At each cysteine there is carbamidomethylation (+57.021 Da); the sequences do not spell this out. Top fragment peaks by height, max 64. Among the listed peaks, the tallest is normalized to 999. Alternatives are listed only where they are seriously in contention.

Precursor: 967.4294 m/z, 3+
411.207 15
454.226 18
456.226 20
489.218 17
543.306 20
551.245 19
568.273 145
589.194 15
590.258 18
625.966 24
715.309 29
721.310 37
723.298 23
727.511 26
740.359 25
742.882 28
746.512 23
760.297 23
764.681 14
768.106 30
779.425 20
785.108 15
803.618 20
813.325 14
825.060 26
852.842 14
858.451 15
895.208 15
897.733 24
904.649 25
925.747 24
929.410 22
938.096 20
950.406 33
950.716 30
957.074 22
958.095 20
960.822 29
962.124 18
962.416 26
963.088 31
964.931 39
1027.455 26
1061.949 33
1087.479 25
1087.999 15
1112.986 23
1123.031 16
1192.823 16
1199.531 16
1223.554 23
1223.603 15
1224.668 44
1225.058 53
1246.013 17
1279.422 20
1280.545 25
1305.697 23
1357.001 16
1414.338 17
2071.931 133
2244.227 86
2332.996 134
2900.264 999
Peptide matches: {"NPENLCTPCESDTYITSHGLYCLR": "possible, 60%"}
Measured neutral mass: 2899.266 Da
Labelled peaks: 2071.931 is y17, 2332.996 is y19, 1223.554 is y20^2, 1280.545 is y21^2, 929.410 is y23^3, 568.273 is b5, 1027.455 is y17-18^2, 551.245 is b5-17, 2900.264 is precursor

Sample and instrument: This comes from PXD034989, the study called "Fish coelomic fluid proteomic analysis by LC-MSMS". Proteolysis: trypsin. MS used: timsTOF Pro.